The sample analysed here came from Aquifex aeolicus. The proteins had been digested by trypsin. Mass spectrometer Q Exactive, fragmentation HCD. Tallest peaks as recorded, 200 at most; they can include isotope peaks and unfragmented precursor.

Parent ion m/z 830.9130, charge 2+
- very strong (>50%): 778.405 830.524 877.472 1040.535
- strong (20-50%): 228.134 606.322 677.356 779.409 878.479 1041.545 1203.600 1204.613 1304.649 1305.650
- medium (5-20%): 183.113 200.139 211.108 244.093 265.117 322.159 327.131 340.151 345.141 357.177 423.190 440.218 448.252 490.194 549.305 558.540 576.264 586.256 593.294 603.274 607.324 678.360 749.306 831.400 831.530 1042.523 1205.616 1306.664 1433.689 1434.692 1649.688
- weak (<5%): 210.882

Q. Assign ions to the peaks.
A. {"200.139": "a2", "211.108": "b2-NH3", "228.134": "b2", "244.093": "int. NE", "265.117": "int. TY", "327.131": "int. YY", "340.151": "b3-NH3", "345.141": "int. NET", "357.177": "b3", "440.218": "b4-H2O", "448.252": "y4", "549.305": "y5", "593.294": "y11-H2O 2+", "603.274": "b5-H2O", "606.322": "y6", "607.324": "y6 13C", "677.356": "y7", "678.360": "y7 13C", "778.405": "y8", "779.409": "y8 13C", "877.472": "y9", "878.479": "y9 13C", "1040.535": "y10", "1041.545": "y10 13C", "1203.600": "y11", "1204.613": "y11 13C", "1205.616": "y11 13C2", "1304.649": "y12", "1305.650": "y12 13C", "1306.664": "y12 13C2", "1433.689": "y13", "1434.692": "y13 13C"}

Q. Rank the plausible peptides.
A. LNETYYVTAGTATTR
Reliability: very strong